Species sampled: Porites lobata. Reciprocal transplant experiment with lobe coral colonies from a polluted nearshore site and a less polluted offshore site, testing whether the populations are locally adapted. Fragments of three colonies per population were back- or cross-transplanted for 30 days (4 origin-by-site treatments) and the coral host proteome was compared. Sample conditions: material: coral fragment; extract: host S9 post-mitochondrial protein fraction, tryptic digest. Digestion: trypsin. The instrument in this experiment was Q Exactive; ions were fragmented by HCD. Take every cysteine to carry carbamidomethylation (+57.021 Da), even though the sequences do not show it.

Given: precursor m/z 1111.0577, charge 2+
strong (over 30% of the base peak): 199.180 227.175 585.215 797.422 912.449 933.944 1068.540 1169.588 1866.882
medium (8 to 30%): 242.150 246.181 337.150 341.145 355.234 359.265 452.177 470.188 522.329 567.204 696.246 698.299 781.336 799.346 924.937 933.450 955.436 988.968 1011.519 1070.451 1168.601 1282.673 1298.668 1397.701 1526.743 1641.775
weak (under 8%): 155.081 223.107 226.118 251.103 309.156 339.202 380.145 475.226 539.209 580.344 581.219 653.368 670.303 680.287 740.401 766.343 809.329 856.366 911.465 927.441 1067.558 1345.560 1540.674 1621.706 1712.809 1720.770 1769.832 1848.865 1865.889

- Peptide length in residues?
  Number of residues: 21.

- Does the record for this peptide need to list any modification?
  Yes, the following: deamidation on N14.

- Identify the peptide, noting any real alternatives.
  ILQPGADEDITGVN(deam)GSMYLVK, high

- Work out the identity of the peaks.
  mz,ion
155.081,int PG
199.180,a2+
226.118,int QP
227.175,b2+
242.150,int LQ
246.181,y2+
339.202,int LQP
341.145,int PGAD
355.234,b3+
359.265,y3+
470.188,int PGADE
522.329,y4+
580.344,b6+
585.215,int PGADED
653.368,y5+
740.401,y6+
797.422,y7+
912.449,y8+
924.937,y18-H2O++
933.944,y18++
988.968,y19-H2O++
1011.519,y9+
1068.540,y10+
1169.588,y11+
1282.673,y12+
1397.701,y13+
1526.743,y14+
1641.775,y15+
1712.809,y16+
1769.832,y17+
1848.865,y18-H2O+
1866.882,y18+

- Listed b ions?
  b2, b3 and b6.